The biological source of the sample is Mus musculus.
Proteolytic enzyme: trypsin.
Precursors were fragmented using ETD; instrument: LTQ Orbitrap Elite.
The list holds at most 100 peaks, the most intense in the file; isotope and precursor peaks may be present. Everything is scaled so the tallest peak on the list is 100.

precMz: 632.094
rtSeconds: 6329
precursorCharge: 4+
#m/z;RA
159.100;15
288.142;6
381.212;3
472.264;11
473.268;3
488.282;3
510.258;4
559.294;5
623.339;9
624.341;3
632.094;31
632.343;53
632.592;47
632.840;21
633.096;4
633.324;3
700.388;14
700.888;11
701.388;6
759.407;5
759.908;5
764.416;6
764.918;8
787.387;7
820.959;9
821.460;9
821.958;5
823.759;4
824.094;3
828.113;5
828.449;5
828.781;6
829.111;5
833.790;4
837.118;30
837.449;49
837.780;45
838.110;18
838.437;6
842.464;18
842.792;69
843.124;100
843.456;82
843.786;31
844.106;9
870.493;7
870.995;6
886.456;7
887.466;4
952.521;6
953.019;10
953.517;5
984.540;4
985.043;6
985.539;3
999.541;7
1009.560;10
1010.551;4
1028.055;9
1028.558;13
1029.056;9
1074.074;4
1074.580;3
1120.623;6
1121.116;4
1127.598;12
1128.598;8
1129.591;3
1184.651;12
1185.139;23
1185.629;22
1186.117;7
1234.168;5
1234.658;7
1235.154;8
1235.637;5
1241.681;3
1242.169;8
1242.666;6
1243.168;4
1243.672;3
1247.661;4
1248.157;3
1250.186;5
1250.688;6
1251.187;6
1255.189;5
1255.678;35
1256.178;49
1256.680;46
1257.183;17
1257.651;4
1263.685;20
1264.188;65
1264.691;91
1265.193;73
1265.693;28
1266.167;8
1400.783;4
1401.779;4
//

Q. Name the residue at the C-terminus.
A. R, that is, arginine.

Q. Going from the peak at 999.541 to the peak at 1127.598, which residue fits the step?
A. The observed gap, 128.057, agrees with the residue mass of glutamine (Q), 128.059.

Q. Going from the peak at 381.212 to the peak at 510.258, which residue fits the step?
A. Taking the difference yields 129.046, in agreement with glutamate (E), residue mass 129.043.

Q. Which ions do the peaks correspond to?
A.
y4 488.28
z1 159.10
z2 288.14
z4 472.26
z5 559.29
z7 787.39
z8 886.46
z9 999.54
z10 1127.60
z13++ 759.41
z17++ 952.52
c3 381.21
c4 510.26
c5 623.34
c9 1009.56
c12++ 700.39
c13++ 764.42
c14++ 820.96
c15++ 870.49
c17++ 984.54
c18++ 1028.06
c21++ 1184.65
z4+H 473.27
z8+H 887.47
prec++++ 632.09
c5 isotope 624.34
prec++++ isotope 632.34
prec++++ 2nd isotope 632.59
prec++++ 3rd isotope 632.84
c12++ isotope 700.89
c12++ 2nd isotope 701.39
z13++ isotope 759.91
c13++ isotope 764.92
c14++ isotope 821.46
c14++ 2nd isotope 821.96
c15++ isotope 871.00
z17++ isotope 953.02
z17++ 2nd isotope 953.52
c17++ isotope 985.04
c17++ 2nd isotope 985.54
c18++ isotope 1028.56
c18++ 2nd isotope 1029.06
z10 isotope 1128.60

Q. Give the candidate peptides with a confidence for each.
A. YISEIAITTRPHQIVMPSAIER
Posterior probability: 0.99
Also possible: n/a

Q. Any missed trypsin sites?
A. No site was missed.

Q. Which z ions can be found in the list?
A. z1, z2, z4, z5, z7, z8, z9, z10, z13 and z17.

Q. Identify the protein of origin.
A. Ubiquitin carboxyl-terminal hydrolase 9X (Usp9x, P70398), residues 1968 to 1989.